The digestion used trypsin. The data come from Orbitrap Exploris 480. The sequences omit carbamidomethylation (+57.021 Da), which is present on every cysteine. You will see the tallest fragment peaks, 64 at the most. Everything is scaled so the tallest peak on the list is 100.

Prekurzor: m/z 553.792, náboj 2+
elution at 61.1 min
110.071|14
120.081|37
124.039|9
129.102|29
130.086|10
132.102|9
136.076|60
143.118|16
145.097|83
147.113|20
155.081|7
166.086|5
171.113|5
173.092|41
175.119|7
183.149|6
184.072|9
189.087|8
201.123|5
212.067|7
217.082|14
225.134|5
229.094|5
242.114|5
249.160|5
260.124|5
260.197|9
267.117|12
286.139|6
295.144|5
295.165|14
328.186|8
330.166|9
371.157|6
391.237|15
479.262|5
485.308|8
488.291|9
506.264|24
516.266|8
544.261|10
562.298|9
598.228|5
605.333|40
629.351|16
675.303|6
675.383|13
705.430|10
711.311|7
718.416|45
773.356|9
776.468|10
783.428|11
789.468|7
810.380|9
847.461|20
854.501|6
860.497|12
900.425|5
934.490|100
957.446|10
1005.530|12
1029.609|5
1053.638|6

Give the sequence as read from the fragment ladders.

The precursor at m/z 553.792 with charge 2+ has a neutral mass of 1105.569 Da.

The y series goes from the C-terminus, and its starting value is water plus a proton (19.018):
y1 147.113: +128.095 = K
y2 260.197: +113.084 = L/I
y3 391.237: +131.040 = M
y4 506.264: +115.027 = D
y5 605.333: +99.069 = V
y6 718.416: +113.083 = L/I
y7 847.461: +129.045 = E
y8 934.490: +87.029 = S
y9 1005.530: +71.040 = A
The last y ion falls 101.05 short of MH+, which corresponds to T

Take a proton (1.007) as the start and read the b series from the N-terminus:
b2 173.092: +172.085 = possibly A + T (order not shown)
b3 260.124: +87.032 = S

Matched peptide: TASEIVDMLK. Calculated mass: 1105.569 Da. Telling L from I takes more than these masses.

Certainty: 99%
Fragment ions: 147.113 y1, 260.197 y2, 391.237 y3, 506.264 y4, 605.333 y5, 718.416 y6, 847.461 y7, 934.490 y8, 1005.530 y9, 173.092 b2, 260.124 b3, 129.102 y1-18, 130.086 y1-17, 155.081 b2-18, 242.114 b3-18, 371.157 b4-18, 145.097 a2, 189.087 int(SE-28), 217.082 int(SE), 328.186 int(IVD), 330.166 int(SEI)